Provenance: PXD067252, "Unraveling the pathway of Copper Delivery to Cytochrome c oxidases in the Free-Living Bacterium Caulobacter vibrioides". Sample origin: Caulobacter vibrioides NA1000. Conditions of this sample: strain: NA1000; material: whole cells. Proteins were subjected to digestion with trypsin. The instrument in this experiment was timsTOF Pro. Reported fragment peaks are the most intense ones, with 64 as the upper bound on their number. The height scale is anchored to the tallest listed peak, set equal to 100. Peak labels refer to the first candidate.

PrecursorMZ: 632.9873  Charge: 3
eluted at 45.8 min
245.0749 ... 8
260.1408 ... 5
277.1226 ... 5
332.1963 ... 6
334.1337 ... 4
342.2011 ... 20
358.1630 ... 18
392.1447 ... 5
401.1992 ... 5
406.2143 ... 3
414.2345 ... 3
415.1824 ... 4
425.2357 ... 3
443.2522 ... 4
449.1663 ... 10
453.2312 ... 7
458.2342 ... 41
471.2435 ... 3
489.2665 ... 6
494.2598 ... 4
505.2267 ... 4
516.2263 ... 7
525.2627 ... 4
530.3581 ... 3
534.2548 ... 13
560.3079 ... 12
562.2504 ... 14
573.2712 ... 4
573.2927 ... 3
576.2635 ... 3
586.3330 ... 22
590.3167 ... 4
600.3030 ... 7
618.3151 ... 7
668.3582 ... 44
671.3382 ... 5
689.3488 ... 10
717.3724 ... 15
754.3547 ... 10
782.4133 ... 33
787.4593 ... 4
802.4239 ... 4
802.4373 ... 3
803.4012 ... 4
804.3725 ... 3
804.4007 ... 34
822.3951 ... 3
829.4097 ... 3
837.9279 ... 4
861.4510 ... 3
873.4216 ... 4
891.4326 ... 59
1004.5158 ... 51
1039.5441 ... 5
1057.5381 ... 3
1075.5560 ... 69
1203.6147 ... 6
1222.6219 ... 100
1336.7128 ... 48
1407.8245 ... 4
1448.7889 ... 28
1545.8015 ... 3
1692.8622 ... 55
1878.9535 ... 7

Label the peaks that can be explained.
* 245.0749 = int. ED
* 260.1408 = int. MK
* 332.1963 = int. LFA
* 342.2011 = int. DLL
* 358.1630 = int. EDL
* 392.1447 = int. FED
* 449.1663 = b4+
* 458.2342 = y4+
* 471.2435 = int. EDLL
* 489.2665 = int. DLLF
* 505.2267 = int. FEDL
* 534.2548 = a5+
* 562.2504 = b5+
* 586.3330 = y5+
* 668.3582 = y12++
* 717.3724 = y6+
* 782.4133 = y14++
* 804.4007 = y7+
* 822.3951 = b7+
* 837.9279 = y15-H2O++
* 873.4216 = y8-H2O+
* 891.4326 = y8+
* 1004.5158 = y9+
* 1057.5381 = y10-H2O+
* 1075.5560 = y10+
* 1222.6219 = y11+
* 1448.7889 = y13+
* 1545.8015 = y14-H2O+
* 1692.8622 = y15+

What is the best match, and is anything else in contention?
1. GFEDLLFALSSMKPADR (99%)

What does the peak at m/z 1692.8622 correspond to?
You are looking at y15+ at m/z 1692.8622, which corresponds to the last 15 residues (EDLLFALSSMKPADR), charge 1+.

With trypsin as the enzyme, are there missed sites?
No missed sites.

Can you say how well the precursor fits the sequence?
The calculated m/z is 632.9890, so the error is -2.7 ppm.

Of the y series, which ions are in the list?
y4, y5, y6, y7, y8, y9, y10, y11, y12, y13, y14 and y15.